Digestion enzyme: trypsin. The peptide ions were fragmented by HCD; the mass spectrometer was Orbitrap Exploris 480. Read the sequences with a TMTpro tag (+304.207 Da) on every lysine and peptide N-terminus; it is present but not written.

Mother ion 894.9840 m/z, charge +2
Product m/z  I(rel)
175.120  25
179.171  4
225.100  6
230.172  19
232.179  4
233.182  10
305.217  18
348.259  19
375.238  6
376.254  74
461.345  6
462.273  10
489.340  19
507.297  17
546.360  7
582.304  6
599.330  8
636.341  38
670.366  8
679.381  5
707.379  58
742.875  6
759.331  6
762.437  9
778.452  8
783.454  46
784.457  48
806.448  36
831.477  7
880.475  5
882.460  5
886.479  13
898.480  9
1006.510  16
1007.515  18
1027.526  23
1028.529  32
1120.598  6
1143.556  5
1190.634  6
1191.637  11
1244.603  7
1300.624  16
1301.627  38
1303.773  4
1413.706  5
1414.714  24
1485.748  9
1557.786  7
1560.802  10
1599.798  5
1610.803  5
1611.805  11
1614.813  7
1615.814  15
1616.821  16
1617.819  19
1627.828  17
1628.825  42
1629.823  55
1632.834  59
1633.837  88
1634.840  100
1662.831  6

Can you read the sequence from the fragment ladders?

Precursor neutral mass is 1787.953 Da (m/z 894.9840, charge state 2+).

y ladder as read from the C-terminus, with water plus a proton (19.018) as the base:
y1 175.120: +156.102 = R
y3 375.238: +200.118 = a gap that could be L/I + S, or T + V
y4 462.273: +87.035 = S
y5 599.330: +137.057 = H
y6 670.366: +71.036 = A
y7 783.454: +113.088 = L/I
y8 898.480: +115.026 = D
y9 1027.526: +129.046 = E
y? 1300.624: +273.098 = a gap that could be S + W
y? 1413.706: +113.082 = L/I
Intact peptide (MH+) less the final y ion: 375.25 = A with the terminal +304.21

For the b series, read from the N-terminus and start from a proton (1.007):
b1 376.254: +375.247 = A with the terminal +304.21
b2 489.340: +113.086 = L/I
b3 546.360: +57.020 = G
b5 762.437: +216.077 = a gap that could be C + L/I, or D + T, or E + S
b7 1006.510: +244.073 = a gap that could be D + E, or M(+15.99) + P
b9 1190.634: +184.124 = a gap that could be A + L/I
b11 1414.714: +224.080 = a gap that could be H + S
From the end of the b ladder to the whole peptide (MH+, less water): 356.24 = an unread stretch

Reading, N- to C-terminus: ALG<gap 216.077>EDLAHS<gap 200.118>R (unresolved stretches are given as masses). L stands for leucine or isoleucine, which have the same mass.

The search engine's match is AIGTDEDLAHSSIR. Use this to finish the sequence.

- TD: calculated 216.075, observed 216.077
- SI: calculated 200.116, observed 200.118
Calculated mass 1787.934 Da; observed 1787.953 Da.

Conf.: high, 99%
Explained peaks:
| m/z | ion |
|---|---|
| 175.120 | y1 |
| 375.238 | y3 |
| 462.273 | y4 |
| 599.330 | y5 |
| 670.366 | y6 |
| 783.454 | y7 |
| 898.480 | y8 |
| 1027.526 | y9 |
| 1300.624 | y12 |
| 1413.706 | y13 |
| 376.254 | b1 |
| 489.340 | b2 |
| 546.360 | b3 |
| 762.437 | b5 |
| 1006.510 | b7 |
| 1190.634 | b9 |
| 1414.714 | b11 |
| 582.304 | y5-NH3 |
| 880.475 | y8-H2O |
| 348.259 | a1 |
| 461.345 | a2 |
| 305.217 | whole tag |
| 1007.515 | b7 isotope |